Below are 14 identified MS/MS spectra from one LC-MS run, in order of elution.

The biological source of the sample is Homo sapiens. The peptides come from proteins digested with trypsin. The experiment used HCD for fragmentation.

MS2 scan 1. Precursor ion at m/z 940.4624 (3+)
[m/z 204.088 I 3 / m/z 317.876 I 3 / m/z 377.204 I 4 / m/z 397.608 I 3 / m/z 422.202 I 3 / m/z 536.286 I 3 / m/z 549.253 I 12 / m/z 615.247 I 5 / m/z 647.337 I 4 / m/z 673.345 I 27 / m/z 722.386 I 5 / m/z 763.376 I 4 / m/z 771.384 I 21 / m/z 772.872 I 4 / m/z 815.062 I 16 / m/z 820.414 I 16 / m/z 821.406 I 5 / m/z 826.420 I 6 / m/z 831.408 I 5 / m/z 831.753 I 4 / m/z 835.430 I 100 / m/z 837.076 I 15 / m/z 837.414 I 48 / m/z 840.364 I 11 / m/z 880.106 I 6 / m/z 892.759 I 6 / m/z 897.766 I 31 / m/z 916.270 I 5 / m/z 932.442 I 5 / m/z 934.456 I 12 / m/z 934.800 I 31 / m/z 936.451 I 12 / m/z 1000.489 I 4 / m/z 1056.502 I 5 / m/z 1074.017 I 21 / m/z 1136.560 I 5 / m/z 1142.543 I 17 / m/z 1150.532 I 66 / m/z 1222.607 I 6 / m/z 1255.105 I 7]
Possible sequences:
1. (-17.03)-QAKPQHFQSDPEVASLPRRDGDTEK	strong, 90%
Source protein: Sal-like protein 1 (SALL1, Q9NSC2) | Position in protein: 6-30 | Organism: Homo sapiens | Order not shown by the fragments: Q1-K3, P4-Q5, S9-D10, P11-E12, V13-R18, R19-D20, G21-D22, T23-K25
Fragment assignments:
ion	m/z
y3	377.204
y5	549.253
y13++	722.386
y15++	835.430
y17++	936.451
y19++	1074.017
y20++	1142.543
y22++	1255.105
y22+++	837.076
b5	536.286
b6	673.345
b7	820.414
b10	1150.532
b18++	1000.489
y9-NH3	1056.502
y15-H2O++	826.420
parent-H2O+++	934.456
parent-NH3+++	934.800

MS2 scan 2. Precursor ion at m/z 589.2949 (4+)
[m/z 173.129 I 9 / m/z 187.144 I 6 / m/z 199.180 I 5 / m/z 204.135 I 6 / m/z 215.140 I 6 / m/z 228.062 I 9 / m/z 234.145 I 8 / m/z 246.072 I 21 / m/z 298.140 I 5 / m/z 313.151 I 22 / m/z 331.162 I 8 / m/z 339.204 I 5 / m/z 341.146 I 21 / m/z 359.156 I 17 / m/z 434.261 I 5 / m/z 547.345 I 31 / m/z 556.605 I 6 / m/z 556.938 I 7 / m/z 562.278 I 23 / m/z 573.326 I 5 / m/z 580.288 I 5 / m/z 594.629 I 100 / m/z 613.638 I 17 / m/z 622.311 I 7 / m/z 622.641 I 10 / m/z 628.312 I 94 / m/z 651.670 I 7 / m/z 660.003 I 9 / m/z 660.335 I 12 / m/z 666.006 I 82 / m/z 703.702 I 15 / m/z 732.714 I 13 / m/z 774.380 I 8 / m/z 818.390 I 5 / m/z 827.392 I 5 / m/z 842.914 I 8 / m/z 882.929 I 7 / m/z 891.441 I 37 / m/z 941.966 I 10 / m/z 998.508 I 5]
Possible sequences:
1. (+43.01)-DSLITPHVSRSSTPRESPC(+57.02)GK	strong, 90%
Order not shown by the fragments: V8-C19, G20-K21
Fragment assignments:
ion	m/z
y2	204.135
y14++	774.380
y15++	842.914
y15+++	562.278
y16++	891.441
y16+++	594.629
y17++	941.966
y17+++	628.312
y18++	998.508
y18+++	666.006
y19+++	703.702
y20+++	732.714
b2	246.072
b3	359.156
y16-NH3++	882.929
b2-H2O	228.062
b3-H2O	341.146
a3	331.162
int. IT-CO	187.144
int. IT	215.140

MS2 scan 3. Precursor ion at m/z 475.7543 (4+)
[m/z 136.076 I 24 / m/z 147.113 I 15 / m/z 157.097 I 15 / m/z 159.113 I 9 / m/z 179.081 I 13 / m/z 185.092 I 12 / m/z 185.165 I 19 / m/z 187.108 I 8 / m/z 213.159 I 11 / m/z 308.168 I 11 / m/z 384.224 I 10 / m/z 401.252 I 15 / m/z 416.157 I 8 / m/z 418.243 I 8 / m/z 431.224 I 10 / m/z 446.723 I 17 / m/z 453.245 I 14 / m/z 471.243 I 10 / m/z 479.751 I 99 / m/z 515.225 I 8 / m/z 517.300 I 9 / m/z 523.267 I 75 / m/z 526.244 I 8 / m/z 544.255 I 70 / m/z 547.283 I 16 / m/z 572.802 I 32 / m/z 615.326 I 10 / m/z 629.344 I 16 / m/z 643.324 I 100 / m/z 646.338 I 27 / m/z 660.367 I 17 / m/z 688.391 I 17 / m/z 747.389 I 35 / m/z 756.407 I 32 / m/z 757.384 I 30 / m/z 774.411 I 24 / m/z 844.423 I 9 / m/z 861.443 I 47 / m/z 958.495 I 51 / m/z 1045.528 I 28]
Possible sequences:
1. KPASC(+57.02)VLVSPSNLERDK	very strong, 99%
Source protein: Zinc finger protein 462 (ZNF462, Q96JM2) | Position in protein: 1243-1259 | Organism: Homo sapiens | Order not shown by the fragments: K1-S4, R15-D16
Fragment assignments:
ion	m/z
y1	147.113
y3	418.243
y4	547.283
y5	660.367
y6	774.411
y7	861.443
y7++	431.224
y8	958.495
y8++	479.751
y9	1045.528
y9++	523.267
y10++	572.802
y11++	629.344
b4	384.224
b5	544.255
b6	643.324
b7	756.407
y6-NH3	757.384
y7-NH3	844.423
b5-H2O	526.244
a6	615.326
int. SP-CO	157.097
int. VS-CO	159.113
int. SP	185.092
int. VL-CO	185.165
int. VS	187.108
int. VL	213.159
int. PASC(+57.02)	416.157
int. PASC(+57.02)V	515.225

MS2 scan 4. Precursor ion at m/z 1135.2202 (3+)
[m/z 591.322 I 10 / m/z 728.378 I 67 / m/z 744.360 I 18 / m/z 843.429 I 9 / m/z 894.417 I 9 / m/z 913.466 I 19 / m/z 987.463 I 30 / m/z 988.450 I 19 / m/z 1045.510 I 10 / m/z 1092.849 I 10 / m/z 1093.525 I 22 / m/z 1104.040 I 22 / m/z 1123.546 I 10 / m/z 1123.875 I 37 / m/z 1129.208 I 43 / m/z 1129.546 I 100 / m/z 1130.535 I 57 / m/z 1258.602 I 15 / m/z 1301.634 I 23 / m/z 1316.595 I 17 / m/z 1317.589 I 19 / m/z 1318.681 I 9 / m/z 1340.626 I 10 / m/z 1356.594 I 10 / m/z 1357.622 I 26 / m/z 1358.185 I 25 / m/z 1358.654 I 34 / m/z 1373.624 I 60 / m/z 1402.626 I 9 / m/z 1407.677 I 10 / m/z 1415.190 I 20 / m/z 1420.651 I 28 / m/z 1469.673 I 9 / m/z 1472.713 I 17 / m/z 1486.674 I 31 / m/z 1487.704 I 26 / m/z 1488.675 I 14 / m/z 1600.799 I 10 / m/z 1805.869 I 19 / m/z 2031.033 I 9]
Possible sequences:
1. ESGSTLDLSGSRETPSSILLGSNQGSDHSRSNK	strong, 90%
Source protein: MYND-type zinc finger-containing chromatin reader ZMYND8 (ZMYND8, Q9ULU4) | Position in protein: 1116-1148 | Organism: Homo sapiens | Order not shown by the fragments: E1-L6, D7-T14, P15-L19, S22-Q24, G25-D27, S29-K33
Fragment assignments:
ion	m/z
y5	591.322
y6	728.378
y9	987.463
y12	1316.595
y13	1373.624
y14	1486.674
y27++	1415.190
b14	1420.651
b20	2031.033
y13-NH3	1356.594
y14-NH3	1469.673
b14-H2O	1402.626
b18-NH3++	894.417
parent-H2O+++	1129.208
parent-NH3+++	1129.546
y12 isotope	1317.589

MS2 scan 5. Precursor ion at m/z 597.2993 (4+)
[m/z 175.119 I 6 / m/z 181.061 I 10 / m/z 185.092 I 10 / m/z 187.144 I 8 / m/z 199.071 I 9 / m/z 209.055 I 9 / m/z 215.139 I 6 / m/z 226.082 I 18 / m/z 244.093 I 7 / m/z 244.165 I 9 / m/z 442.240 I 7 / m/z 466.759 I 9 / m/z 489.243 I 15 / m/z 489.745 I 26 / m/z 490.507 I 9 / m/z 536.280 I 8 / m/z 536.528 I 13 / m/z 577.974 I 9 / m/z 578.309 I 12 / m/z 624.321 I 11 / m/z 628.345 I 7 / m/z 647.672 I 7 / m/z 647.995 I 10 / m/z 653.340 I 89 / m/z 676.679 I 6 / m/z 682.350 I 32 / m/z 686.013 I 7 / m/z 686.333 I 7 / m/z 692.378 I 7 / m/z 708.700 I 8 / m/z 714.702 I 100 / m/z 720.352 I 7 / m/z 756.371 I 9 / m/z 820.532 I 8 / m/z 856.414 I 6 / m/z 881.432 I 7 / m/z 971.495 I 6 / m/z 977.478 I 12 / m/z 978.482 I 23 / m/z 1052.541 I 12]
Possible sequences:
1. ENPSPENRTLWENLC(+57.02)TIRR with an M+1 precursor	strong, 90%
Source protein: DNA-binding protein SATB2 (SATB2, Q9UPW6) | Position in protein: 525-543 | Organism: Homo sapiens | Order not shown by the fragments: E1-N2, P5-E6, N7-L10, W11-E12, N13-R18
Fragment assignments:
ion	m/z
y1	175.119
y7++	466.759
y9++	624.321
y13+++	577.974
y15+++	653.340
y16+++	682.350
y17+++	714.702
y17++++	536.280
b2	244.093
b2-H2O	226.082
int. PS	185.092
int. TL-CO	187.144
int. TL	215.139
y17++++ isotope	536.528
y13+++ isotope	578.309

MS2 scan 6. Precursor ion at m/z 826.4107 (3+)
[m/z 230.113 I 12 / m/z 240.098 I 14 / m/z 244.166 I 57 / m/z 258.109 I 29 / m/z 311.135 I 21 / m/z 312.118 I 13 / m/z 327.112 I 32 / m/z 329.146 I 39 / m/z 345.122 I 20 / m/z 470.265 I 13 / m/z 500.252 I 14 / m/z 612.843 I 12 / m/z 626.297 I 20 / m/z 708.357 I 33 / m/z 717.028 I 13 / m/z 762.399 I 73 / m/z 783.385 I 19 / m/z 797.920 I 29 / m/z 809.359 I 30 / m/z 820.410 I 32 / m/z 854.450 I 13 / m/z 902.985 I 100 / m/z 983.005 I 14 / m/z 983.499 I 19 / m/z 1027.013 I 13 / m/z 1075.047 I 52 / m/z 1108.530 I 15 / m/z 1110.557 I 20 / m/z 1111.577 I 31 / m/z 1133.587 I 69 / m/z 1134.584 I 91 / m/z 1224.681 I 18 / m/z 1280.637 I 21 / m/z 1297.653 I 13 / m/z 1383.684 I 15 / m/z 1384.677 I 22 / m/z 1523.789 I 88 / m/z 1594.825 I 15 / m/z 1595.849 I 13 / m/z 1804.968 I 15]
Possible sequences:
1. QEAPSC(+57.02)PLAPSDLGLSRPMPEPK	very strong, 99%
Source protein: General transcription factor II-I repeat domain-containing protein 1 (GTF2IRD1, Q9UHL9) | Position in protein: 272-294 | Organism: Homo sapiens | Order not shown by the fragments: Q1-E2, P4-S5, P7-L8, P10-D12, L13-S16, R17-M19, P20-E21, P22-K23
Fragment assignments:
ion	m/z
y2	244.166
y4	470.265
y7	854.450
y11	1224.681
y11++	612.843
y14	1523.789
y14++	762.399
y15	1594.825
y15++	797.920
y17	1804.968
y17++	902.985
y18++	983.005
y20++	1075.047
y20+++	717.028
y21++	1110.557
b2	258.109
b3	329.146
b2-H2O	240.098
b3-H2O	311.135
b3-NH3	312.118
b21-H2O++	1108.530
a2	230.113
parent-H2O+++	820.410
int. PSC(+57.02)-H2O	327.112
int. PSC(+57.02)	345.122
int. PSC(+57.02)PLA	626.297
y18++ isotope	983.499

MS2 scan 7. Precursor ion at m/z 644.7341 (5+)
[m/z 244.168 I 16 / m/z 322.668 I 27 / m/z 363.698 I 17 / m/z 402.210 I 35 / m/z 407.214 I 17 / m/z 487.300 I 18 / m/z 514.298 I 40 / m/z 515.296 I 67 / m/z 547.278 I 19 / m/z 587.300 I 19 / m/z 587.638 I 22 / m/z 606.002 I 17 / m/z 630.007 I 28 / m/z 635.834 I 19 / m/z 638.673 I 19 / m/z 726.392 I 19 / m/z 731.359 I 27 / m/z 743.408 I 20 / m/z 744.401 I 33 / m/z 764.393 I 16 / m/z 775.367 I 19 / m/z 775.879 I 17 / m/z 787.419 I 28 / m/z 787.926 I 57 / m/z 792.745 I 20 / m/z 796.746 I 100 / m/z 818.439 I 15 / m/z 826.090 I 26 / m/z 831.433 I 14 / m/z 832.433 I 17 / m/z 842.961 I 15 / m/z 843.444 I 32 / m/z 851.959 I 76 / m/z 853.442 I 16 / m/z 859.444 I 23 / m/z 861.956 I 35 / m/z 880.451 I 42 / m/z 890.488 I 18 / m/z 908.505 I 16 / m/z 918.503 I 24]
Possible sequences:
1. RASSLQTSPGSSSHLSPRPPLGSSLSPWWR with an M+1 precursor	strong, 90%
Source protein: Lysine-specific demethylase 2B (KDM2B, Q8NHM5) | Position in protein: 817-846 | Organism: Homo sapiens | Order not shown by the fragments: R1-S4, G10-H14, P17-L25, W28-R30
Fragment assignments:
ion	m/z
y3	547.278
y4++	322.668
y5	731.359
y14++	818.439
y15++	861.956
y16++	918.503
y21+++	764.393
y22+++	796.746
y24+++	859.444
b4	402.210
b5	515.296
b7	744.401
b8	831.433
y15-NH3++	853.442
b7-H2O	726.392
b7-H2O++	363.698
b8-H2O++	407.214
a5	487.300
b8 isotope	832.433

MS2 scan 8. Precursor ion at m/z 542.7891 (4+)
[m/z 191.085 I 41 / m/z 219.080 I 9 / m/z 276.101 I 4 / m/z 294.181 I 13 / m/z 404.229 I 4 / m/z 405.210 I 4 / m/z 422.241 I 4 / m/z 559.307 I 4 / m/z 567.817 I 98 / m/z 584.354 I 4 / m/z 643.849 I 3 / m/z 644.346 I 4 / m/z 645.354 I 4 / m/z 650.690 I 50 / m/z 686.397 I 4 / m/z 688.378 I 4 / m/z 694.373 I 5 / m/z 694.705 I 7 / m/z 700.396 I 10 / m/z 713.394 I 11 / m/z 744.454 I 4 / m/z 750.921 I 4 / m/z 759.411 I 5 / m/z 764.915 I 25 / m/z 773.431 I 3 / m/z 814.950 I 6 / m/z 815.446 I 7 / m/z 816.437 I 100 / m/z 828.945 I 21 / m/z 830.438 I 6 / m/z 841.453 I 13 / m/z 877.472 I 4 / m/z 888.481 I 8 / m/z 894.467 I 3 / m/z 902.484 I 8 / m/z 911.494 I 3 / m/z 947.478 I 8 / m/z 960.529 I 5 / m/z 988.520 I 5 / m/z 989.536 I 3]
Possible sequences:
1. SMGAIVRGFDTRAAALEQFK	strong, 90%
Source protein: NAD(P) transhydrogenase, mitochondrial (NNT, Q13423) | Position in protein: 248-267 | Organism: Homo sapiens | Order not shown by the fragments: I5-D10, T11-R12, A13-E17, F19-K20
Fragment assignments:
ion	m/z
y2	294.181
y3	422.241
y8	877.472
y10++	567.817
y16++	911.494
y18+++	650.690
y19+++	694.373
b2	219.080
b3	276.101
y3-H2O	404.229
y3-NH3	405.210
y10-NH3++	559.307
a2	191.085
y19+++ isotope	694.705

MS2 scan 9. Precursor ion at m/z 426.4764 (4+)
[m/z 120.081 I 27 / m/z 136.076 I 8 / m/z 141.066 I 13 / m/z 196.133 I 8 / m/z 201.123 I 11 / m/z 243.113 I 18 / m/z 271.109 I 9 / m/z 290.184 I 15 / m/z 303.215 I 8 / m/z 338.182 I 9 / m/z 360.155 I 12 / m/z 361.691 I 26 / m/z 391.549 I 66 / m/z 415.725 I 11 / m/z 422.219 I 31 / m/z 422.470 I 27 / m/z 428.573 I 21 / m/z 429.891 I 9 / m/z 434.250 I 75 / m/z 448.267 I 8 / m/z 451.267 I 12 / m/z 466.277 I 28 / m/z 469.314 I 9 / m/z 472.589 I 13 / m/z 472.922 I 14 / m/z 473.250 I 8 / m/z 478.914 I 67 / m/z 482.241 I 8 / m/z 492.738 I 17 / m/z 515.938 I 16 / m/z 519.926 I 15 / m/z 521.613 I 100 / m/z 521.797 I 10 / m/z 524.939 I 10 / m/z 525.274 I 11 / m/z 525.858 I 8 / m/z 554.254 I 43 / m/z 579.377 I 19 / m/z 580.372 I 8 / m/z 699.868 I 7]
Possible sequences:
1. (+43.01)-PFDFRRFDIYRK	strong, 95%
Source protein: Endoplasmic reticulum-Golgi intermediate compartment protein 1 (ERGIC1, Q969X5) | Position in protein: 2-13 | Organism: Homo sapiens | Order not shown by the fragments: F4-D8, R11-K12
Fragment assignments:
ion	m/z
y2	303.215
y3	466.277
y4++	290.184
y9+++	434.250
y10+++	472.589
y11+++	521.613
b1	141.066
y3-H2O	448.267
y10-NH3++	699.868
b8-NH3++	554.254
parent-NH3++++	422.219
Imm-F	120.081
Imm-Y	136.076
parent-NH3++++ isotope	422.470
y10+++ isotope	472.922

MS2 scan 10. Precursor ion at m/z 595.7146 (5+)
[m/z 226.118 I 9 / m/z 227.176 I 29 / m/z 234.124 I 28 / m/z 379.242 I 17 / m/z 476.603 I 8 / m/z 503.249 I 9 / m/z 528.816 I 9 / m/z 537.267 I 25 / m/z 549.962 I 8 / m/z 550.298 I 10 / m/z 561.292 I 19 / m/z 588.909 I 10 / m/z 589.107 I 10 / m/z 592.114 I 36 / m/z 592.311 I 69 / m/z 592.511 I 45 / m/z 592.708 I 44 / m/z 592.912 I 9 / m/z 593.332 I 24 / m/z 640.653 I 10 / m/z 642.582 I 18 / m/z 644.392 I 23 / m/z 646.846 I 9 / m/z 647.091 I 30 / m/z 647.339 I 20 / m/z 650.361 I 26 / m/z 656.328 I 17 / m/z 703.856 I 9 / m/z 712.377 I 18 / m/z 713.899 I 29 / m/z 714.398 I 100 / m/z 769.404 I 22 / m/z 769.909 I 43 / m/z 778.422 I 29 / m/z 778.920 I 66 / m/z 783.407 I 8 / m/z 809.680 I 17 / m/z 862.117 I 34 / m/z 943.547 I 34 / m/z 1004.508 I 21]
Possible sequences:
1. KNFPFERLYDLNHNEIGELIRMPK with an M+1 precursor	strong, 85%
Source protein: U5 small nuclear ribonucleoprotein 200 kDa helicase (SNRNP200, O75643) | Position in protein: 1146-1169 | Organism: Homo sapiens | Order not shown by the fragments: K1-F3, P4-L11, G17-E18, I20-K24
Fragment assignments:
ion	m/z
y5	644.392
y6++	379.242
y8	943.547
y9++	528.816
y10++	593.332
y11++	650.361
y21+++	862.117
b11++	712.377
b12++	769.404
b2-NH3	226.118
b11-NH3++	703.856
parent-NH3^5	592.114
parent-NH3^5 isotope	592.311
parent-NH3^5 2nd isotope	592.511
parent-NH3^5 3rd isotope	592.708
b12++ isotope	769.909

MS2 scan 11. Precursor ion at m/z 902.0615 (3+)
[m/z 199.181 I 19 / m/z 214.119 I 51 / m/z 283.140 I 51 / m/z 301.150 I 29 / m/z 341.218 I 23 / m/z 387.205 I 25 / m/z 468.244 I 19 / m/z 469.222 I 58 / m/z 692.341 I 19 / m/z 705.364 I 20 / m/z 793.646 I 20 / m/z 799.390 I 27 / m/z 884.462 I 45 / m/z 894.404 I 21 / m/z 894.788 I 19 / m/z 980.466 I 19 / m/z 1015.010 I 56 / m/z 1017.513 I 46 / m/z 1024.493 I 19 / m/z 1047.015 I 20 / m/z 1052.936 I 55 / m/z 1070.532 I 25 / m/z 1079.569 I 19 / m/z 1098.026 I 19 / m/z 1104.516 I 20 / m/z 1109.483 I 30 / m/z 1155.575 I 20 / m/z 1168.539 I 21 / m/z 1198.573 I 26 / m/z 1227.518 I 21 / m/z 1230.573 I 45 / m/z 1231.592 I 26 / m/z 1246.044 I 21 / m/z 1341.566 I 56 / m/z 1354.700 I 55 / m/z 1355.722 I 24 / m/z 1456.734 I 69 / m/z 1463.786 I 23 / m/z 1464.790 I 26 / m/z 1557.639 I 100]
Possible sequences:
1. (+43.01)-VASWLSC(+57.02)NSVSEGGFADSDSHSSFK	strong, 90%
Source protein: Histone-lysine N-methyltransferase SETDB1 (SETDB1, Q15047) | Position in protein: 981-1005 | Organism: Homo sapiens | Order not shown by the fragments: V1-A2, S6-V10, S11-E12, F15-D17, S18-D19, S20-H21, S22-K25
Fragment assignments:
ion	m/z
y4	468.244
y6	692.341
y8	894.404
y11	1227.518
y13	1341.566
y15	1557.639
y20++	1052.936
y21++	1109.483
y23++	1246.044
b2	214.119
b3	301.150
b3-H2O	283.140
b4-H2O	469.222
int. SWL	387.205

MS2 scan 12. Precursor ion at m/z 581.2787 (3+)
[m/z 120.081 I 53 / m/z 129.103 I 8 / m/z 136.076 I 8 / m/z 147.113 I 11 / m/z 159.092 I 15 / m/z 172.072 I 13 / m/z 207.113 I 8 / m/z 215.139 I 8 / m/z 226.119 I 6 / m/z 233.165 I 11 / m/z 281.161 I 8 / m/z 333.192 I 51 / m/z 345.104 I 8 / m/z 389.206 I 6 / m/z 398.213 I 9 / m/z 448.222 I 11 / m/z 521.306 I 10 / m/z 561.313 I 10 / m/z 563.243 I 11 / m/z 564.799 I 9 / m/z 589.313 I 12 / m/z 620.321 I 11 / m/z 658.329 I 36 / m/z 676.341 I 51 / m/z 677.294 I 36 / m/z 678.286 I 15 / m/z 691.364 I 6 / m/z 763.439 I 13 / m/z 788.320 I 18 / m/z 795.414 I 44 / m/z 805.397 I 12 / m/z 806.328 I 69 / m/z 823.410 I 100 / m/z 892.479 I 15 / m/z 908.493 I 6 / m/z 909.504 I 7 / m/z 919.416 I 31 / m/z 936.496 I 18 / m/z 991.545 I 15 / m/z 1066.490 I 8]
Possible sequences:
1. DGRFLSFLENDDWK	very strong, 99%
Source protein: Serine protease FAM111A (FAM111A, Q96PZ2) | Position in protein: 228-241 | Organism: Homo sapiens | Order not shown by the fragments: D1-L5
Fragment assignments:
ion	m/z
y1	147.113
y2	333.192
y3	448.222
y4	563.243
y5	677.294
y6	806.328
y7	919.416
y8	1066.490
b5	589.313
b6	676.341
b7	823.410
b8	936.496
y1-H2O	129.103
y6-H2O	788.320
b6-H2O	658.329
b7-H2O	805.397
a5	561.313
a7	795.414
int. NDD	345.104
Imm-F	120.081
Imm-W	159.092

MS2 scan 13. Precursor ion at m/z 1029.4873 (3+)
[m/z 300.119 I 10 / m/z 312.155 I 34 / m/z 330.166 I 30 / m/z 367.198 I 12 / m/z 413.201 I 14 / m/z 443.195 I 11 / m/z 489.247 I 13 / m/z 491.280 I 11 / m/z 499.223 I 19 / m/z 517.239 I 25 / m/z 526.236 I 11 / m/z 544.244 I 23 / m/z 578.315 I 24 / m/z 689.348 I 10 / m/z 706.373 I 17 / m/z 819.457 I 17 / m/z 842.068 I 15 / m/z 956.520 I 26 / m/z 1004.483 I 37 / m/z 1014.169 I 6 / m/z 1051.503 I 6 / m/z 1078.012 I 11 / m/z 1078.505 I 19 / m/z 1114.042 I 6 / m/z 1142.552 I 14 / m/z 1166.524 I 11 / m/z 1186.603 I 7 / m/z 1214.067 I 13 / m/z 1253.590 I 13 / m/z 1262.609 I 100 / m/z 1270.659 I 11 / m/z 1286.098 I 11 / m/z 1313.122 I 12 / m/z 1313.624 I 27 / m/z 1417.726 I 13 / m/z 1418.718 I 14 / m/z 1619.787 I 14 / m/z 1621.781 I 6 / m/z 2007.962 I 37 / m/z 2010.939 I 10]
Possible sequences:
1. ESLMTPGSGAFPYQSDFWQHLQSSGLSK with an M+1 precursor	strong, 90%
Source protein: Homeobox and leucine zipper protein Homez (HOMEZ, Q8IX15) | Position in protein: 203-230 | Organism: Homo sapiens | Order not shown by the fragments: E1-L3, G7-A10, P12-Q14, S15-D16, W18-Q19, S24-K28
Fragment assignments:
ion	m/z
y5	491.280
y6	578.315
y7	706.373
y8	819.457
y9	956.520
y11	1270.659
y12	1417.726
y14	1619.787
y17	2007.962
y17++	1004.483
y18++	1078.012
y22++	1214.067
y23++	1262.609
y24++	1313.122
b3	330.166
y7-NH3	689.348
y23-H2O++	1253.590
b3-H2O	312.155
b4-H2O	443.195
b5-H2O	544.244
int. PGSGAF	517.239
y18++ isotope	1078.505
y24++ isotope	1313.624
y12 isotope	1418.718

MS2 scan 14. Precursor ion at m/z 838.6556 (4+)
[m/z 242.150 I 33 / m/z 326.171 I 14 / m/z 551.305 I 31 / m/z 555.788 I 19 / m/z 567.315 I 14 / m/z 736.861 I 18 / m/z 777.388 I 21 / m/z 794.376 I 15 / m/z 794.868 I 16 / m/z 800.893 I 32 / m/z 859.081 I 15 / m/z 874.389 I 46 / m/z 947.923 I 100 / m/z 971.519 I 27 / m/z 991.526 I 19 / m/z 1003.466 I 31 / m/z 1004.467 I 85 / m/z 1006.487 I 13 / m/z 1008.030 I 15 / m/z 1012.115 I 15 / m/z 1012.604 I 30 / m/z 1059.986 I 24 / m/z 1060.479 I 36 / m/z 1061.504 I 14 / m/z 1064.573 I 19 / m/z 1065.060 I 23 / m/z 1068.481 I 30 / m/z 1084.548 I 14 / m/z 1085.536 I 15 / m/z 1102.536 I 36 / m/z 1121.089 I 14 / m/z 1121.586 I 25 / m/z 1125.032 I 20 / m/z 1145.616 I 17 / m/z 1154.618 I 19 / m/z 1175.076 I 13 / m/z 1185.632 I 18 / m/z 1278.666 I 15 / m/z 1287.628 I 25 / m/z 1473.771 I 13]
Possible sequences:
1. LQTGFTEPEVLQIFC(+57.02)DTC(+57.02)EAVARLHQC(+57.02)K with an M+1 precursor	strong, 90%
Source protein: BMP-2-inducible protein kinase (BMP2K, Q9NSY1) | Position in protein: 146-173 | Organism: Homo sapiens | Order not shown by the fragments: L1-Q2, T3-E7, P8-E9, T17-K28
Fragment assignments:
ion	m/z
y12++	736.861
y13++	794.376
y14++	874.389
y15++	947.923
y16++	1004.467
y17++	1068.481
y18++	1125.032
y21++	1287.628
b2	242.150
b7	777.388
b9	1003.466
b10	1102.536
y17-NH3++	1059.986
b3-NH3	326.171
b10-H2O	1084.548
b10-NH3	1085.536
int. PEVLQ	567.315
y17-NH3++ isotope	1060.479